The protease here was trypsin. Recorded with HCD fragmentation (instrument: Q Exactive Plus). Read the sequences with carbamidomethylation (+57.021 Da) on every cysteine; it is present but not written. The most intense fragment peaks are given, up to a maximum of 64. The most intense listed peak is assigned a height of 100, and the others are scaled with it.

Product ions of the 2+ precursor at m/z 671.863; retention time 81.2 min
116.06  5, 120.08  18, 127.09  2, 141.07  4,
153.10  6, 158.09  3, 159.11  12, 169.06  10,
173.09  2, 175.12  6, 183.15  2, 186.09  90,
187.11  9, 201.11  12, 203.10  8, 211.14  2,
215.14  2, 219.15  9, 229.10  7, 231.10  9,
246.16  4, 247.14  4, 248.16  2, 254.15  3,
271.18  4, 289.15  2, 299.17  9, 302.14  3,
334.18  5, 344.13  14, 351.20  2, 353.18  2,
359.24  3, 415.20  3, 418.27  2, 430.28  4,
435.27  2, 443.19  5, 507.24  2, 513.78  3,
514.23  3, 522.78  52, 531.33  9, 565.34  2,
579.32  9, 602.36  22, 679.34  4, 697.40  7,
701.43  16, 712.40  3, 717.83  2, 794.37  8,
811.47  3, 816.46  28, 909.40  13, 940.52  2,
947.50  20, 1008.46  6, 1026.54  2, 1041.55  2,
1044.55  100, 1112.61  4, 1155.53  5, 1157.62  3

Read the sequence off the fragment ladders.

Precursor m/z 671.863 at 2+ works out to 1341.711 Da neutral mass.

For the y series, read from the C-terminus and start from water plus a proton (19.018):
y1 175.12: +156.10 = R
y2 246.16: +71.04 = A
y3 359.24: +113.08 = L/I
y4 430.28: +71.04 = A
y5 531.33: +101.05 = T
y6 602.36: +71.03 = A
y7 701.43: +99.07 = V
y8 816.46: +115.03 = D
y9 947.50: +131.04 = M
y10 1044.55: +97.05 = P
y11 1157.62: +113.07 = L/I
MH+ - last y ion: 185.10 = tentatively A + N, or G + K, or G + Q, order unknown

b ladder as read from the N-terminus, with a proton (1.007) as the base:
b2 186.09: +185.08 = tentatively A + N, or G + Q, order unknown
b3 299.17: +113.08 = L/I

Putting the steps together: [185.08 Da]LPMDVATALAR. This is not a full sequence. Leu and Ile weigh the same, so both are written L.

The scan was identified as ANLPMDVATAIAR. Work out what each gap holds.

185.08 = AN (calculated 185.080)
Peptide mass: 1341.707 Da (calculated).

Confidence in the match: confident, 99%
Peak labels: 158.09 (a2); 169.06 (b2-NH3); 173.09 (internal AT); 175.12 (y1); 183.15 (internal LP-CO); 186.09 (b2); 201.11 (internal PM-CO); 211.14 (internal LP); 229.10 (internal PM); 246.16 (y2); 271.18 (a3); 299.17 (b3); 344.13 (internal PMD); 359.24 (y3); 430.28 (y4); 443.19 (internal PMDV); 513.78 (y10-H2O^2); 522.78 (y10^2); 531.33 (y5); 579.32 (y11^2); 602.36 (y6); 701.43 (y7); 816.46 (y8); 947.50 (y9); 1026.54 (y10-H2O); 1044.55 (y10); 1157.62 (y11)
Likely co-fragmented peptide: TEATEVFFAVTK, charge 2, m/z 671.85; its peaks: 231.10 (b2); 248.16 (y2); 302.14 (b3); 418.27 (y4); 565.34 (y5); 712.40 (y6); 811.47 (y7); 940.52 (y8); 1041.55 (y9); 1112.61 (y10)